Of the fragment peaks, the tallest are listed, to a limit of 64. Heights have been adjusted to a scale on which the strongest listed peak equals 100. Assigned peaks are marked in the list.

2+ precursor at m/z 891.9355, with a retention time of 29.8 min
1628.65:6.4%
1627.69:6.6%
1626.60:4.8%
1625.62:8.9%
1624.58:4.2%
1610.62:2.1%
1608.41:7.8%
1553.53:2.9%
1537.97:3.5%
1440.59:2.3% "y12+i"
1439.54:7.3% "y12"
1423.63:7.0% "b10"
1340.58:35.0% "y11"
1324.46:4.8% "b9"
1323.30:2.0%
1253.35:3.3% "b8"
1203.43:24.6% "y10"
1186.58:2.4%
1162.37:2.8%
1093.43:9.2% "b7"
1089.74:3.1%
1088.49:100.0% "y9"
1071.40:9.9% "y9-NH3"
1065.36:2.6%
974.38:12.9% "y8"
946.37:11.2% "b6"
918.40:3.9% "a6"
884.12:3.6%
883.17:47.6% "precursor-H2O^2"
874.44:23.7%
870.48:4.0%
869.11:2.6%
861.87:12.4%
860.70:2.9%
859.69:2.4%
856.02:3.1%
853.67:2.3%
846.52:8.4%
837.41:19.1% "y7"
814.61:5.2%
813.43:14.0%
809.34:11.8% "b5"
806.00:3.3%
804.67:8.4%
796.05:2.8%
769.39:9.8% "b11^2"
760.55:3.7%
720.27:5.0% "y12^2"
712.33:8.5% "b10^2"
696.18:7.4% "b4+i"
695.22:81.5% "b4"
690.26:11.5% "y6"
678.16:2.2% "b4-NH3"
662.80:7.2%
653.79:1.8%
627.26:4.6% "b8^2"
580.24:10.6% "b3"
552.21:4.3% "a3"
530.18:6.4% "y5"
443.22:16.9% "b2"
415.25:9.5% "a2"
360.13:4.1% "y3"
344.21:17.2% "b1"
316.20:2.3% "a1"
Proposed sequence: (tmt)-NVHDNHFC(cam)AVNAR (99%)
PTMs: a TMT 6/10/11-plex tag on the N-terminus and carbamidomethylation on C8; Molecular formula: C72[13C]4H116N25[15N]O22S; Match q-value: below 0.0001; Protein match: Coronin-2B (Coro2b, Q8BH44); Species: Mus musculus; Observed mass: 1781.856 Da; Order taken from the database: A12-R13

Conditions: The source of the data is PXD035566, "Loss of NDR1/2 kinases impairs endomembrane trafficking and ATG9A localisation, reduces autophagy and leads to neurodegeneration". The analysed material came from Mus musculus. Proteins were digested with trypsin. For these measurements the instrument was Orbitrap Eclipse and fragmentation was done by CID. Fragments were measured at unit resolution, so match them within 0.5 m/z.